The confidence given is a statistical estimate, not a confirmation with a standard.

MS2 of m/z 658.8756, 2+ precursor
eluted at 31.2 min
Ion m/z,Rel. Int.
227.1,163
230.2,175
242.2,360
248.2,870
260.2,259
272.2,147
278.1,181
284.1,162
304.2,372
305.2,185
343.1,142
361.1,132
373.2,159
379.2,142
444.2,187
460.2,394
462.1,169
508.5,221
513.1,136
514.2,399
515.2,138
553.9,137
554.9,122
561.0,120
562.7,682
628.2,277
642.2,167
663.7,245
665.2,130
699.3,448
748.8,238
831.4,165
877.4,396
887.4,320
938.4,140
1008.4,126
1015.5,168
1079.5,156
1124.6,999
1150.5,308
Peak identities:
- b7-NH3, 699.3
- y2-H2O, 242.2
- y8, 887.4
- y2, 260.2
- y9++, 508.5
- y8++, 444.2
- y9, 1015.5
- b8, 831.4
- b3-H2O, 284.1
- y3, 373.2
Proposed peptides:
#1 TSIKGDNDLLLK | 90%
Mods: none | Formula: C57H101N15O20 | Theoretical neutral mass: 1315.7347 Da | Mass error: +1.5 ppm | Explained intensity: 23% | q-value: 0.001 | Protein match: Uncharacterized protein YqbC (yqbC, P45919) | Measured neutral mass: 1315.737 Da | Residues whose order the peaks leave open: T1-I3, G5-D8, L11-K12

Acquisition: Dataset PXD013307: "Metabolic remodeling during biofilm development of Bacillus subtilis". Taxonomy: Bacillus subtilis subsp. subtilis NCIB 3610 = ATCC 6051 = DSM 10. Time-resolved study of metabolic remodeling during pellicle biofilm development in Bacillus subtilis, combining metabolomics, transcriptomics and proteomics. Biofilm cells were sampled at time points from 8 to 32 hours of growth; these runs are proteomic analyses of late biofilm time points. Recorded for this sample: strain: NCIB 3610; material: pellicle biofilm cells; time: 28 h. The proteins had been digested by trypsin. Acquired with HCD fragmentation. Expect fragment mass errors of up to 0.5 m/z.